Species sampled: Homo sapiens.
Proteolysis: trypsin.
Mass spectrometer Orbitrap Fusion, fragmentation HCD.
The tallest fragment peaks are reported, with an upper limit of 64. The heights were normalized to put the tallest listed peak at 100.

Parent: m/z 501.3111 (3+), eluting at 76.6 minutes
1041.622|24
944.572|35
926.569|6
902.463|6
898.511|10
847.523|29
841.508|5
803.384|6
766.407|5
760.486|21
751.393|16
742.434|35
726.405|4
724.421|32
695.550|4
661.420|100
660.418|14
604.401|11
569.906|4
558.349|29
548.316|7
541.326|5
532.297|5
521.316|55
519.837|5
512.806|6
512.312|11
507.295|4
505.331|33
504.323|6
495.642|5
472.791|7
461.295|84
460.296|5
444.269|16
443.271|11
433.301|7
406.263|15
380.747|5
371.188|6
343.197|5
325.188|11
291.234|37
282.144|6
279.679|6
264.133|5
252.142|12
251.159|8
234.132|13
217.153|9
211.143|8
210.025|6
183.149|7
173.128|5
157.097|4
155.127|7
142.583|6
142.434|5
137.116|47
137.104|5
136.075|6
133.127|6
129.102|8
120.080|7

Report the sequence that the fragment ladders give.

From precursor m/z 501.3111 and charge 3+, the neutral mass comes to 1500.911 Da.

The y-ion series, read from the C-terminus, with a start of 19.018 (water plus a proton):
y1 155.127: +136.109 = K(+8.01)
y2 291.234: +136.107 = K(+8.01)
y3 406.263: +115.029 = D
y4 505.331: +99.068 = V
y5 604.401: +99.070 = V
y6 661.420: +57.019 = G
y7 760.486: +99.066 = V
y8 847.523: +87.037 = S
y9 944.572: +97.049 = P
y10 1041.622: +97.050 = P
Interval from the last y ion to the full peptide (MH+): 460.30 = a stretch that the mass alone does not identify

In the b series, reading runs from the N-terminus and begins at a proton (1.007):
b2 251.159: +250.152 = a gap that fits H + L/I (order open)
b4 461.295: +210.136 = a gap that fits L/I + P (order open)
b5 558.349: +97.054 = P
b7 742.434: +184.085 = a gap that fits P + S (order open)
b8 841.508: +99.074 = V
b9 898.511: +57.003 = G

Combined: {250.152}{210.136}PPSVGVVDK[+8.0142]K[+8.0142]. These steps give only the mass of each gap.

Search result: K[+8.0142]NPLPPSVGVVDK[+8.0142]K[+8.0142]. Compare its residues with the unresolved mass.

250.152: K[+8.0142]N, 250.152 by calculation
210.136: PL, 210.137 by calculation
Peptide mass: 1500.909 Da (calculated).

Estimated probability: 99%
Peak labels: 155.127 y1; 291.234 y2; 406.263 y3; 505.331 y4; 604.401 y5; 661.420 y6; 760.486 y7; 380.747 y7 2+; 847.523 y8; 944.572 y9; 472.791 y9 2+; 1041.622 y10; 521.316 y10 2+; 251.159 b2; 461.295 b4; 558.349 b5; 279.679 b5 2+; 742.434 b7; 841.508 b8; 898.511 b9; 137.116 y1-H2O; 926.569 y9-H2O; 512.312 y10-H2O 2+; 512.806 y10-NH3 2+; 234.132 b2-NH3; 444.269 b4-NH3; 541.326 b5-NH3; 724.421 b7-H2O; 433.301 a4; 495.642 prec-NH3 3+; 129.102 int. VG-CO; 157.097 int. VG; 183.149 int. PL-CO; 211.143 int. PL; 252.142 int. DK[+8.0142]; 264.133 int. PPS-H2O; 282.144 int. PPS; 325.188 int. NPL; 343.197 int. SVGV